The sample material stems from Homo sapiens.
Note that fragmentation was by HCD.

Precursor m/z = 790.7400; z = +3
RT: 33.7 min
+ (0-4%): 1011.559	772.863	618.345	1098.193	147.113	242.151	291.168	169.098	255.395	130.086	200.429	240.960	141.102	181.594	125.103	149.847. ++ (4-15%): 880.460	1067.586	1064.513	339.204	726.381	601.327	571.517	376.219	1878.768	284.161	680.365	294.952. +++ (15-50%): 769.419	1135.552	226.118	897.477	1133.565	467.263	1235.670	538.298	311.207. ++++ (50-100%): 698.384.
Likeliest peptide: [Acetyl]-LQAATHQGSGAAPAGIQAPPQSAAK (prob. 0.90)
Calculated mass: 2369.2088 Da
Backbone bonds with an ion: 10 of 24
Observed mass: 2369.198 Da
Ion assignments:
* 698.384 = y7+
* 769.419 = y8+
* 1135.552 = b12+
* 226.118 = internal PQ
* 897.477 = y9+
* 467.263 = internal PAGIQ
* 1235.670 = y13+
* 538.298 = internal PAGIQA
* 880.460 = y9-NH3+
* 1067.586 = y11+
* 1064.513 = b11+
* 339.204 = internal PAGI
* 601.327 = y6+
* 376.219 = y4+
* 284.161 = b2+
* 680.365 = y7-H2O+
* 618.345 = y13++
* 147.113 = y1+
* 242.151 = internal IQ
* 169.098 = internal AP
* 130.086 = y1-NH3+
* 141.102 = internal AP-CO